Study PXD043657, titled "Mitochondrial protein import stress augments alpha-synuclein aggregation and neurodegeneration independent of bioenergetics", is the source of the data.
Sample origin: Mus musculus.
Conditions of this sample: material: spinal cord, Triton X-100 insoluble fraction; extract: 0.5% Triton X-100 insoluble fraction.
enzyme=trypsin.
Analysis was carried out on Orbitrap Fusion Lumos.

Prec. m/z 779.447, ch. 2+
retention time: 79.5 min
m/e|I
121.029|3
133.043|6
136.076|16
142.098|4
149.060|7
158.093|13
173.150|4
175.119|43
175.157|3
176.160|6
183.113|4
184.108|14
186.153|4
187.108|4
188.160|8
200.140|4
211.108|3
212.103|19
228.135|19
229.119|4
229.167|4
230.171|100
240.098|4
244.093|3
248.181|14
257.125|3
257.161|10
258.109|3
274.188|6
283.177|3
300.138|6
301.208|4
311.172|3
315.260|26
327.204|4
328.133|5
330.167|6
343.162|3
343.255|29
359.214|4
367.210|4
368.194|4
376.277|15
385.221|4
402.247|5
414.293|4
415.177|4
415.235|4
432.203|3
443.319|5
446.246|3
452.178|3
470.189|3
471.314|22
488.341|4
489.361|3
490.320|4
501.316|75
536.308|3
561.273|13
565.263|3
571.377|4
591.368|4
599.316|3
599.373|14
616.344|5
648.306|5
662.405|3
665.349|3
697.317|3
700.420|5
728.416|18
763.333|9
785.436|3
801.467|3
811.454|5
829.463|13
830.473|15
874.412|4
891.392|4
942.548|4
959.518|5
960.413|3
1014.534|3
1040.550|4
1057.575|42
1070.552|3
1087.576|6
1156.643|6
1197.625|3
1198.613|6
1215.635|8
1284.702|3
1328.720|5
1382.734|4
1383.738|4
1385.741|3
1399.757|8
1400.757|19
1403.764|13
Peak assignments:
m/z 175.119: y(1)
m/z 274.188: y(2)
m/z 402.247: y(3)
m/z 501.316: y(4)
m/z 616.344: y(5)
m/z 830.473: y(7)
m/z 959.518: y(8)
m/z 1087.576: y(9)
m/z 1215.635: y(10)
m/z 343.255: b(1)
m/z 471.314: b(2)
m/z 599.373: b(3)
m/z 728.416: b(4)
m/z 829.463: b(5)
m/z 942.548: b(6)
m/z 1057.575: b(7)
m/z 1156.643: b(8)
m/z 1284.702: b(9)
m/z 158.093: y(1)-NH3
m/z 257.161: y(2)-NH3
m/z 385.221: y(3)-NH3
m/z 599.316: y(5)-NH3
m/z 1070.552: y(9)-NH3
m/z 1197.625: y(10)-H2O
m/z 1198.613: y(10)-NH3
m/z 811.454: b(5)-H2O
m/z 1040.550: b(7)-NH3
m/z 315.260: a(1)
m/z 443.319: a(2)
m/z 571.377: a(3)
m/z 700.420: a(4)
m/z 801.467: a(5)
m/z 200.140: int(VQ-CO)
m/z 228.135: int(VQ)
m/z 229.119: int(LD)
m/z 240.098: int(QE-H2O)
m/z 257.125: int(QQ)
m/z 258.109: int(QE)
m/z 327.204: int(VQV)
m/z 330.167: int(TLD)
m/z 343.162: int(DVQ)
m/z 230.171: tag ion
Best hit: (tmt)-LQQETLDVQVR - confident, 99%
Modifications: a TMT 6/10/11-plex tag on the N-terminus | Molecular formula: C64[13C]4H117N18[15N]O22 | Matched intensity: 63% | Cleavages seen: 10 of 10 | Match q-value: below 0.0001 | Taxon: Mus musculus | Measured neutral mass: 1556.879 Da | Residues the ladder does not order: none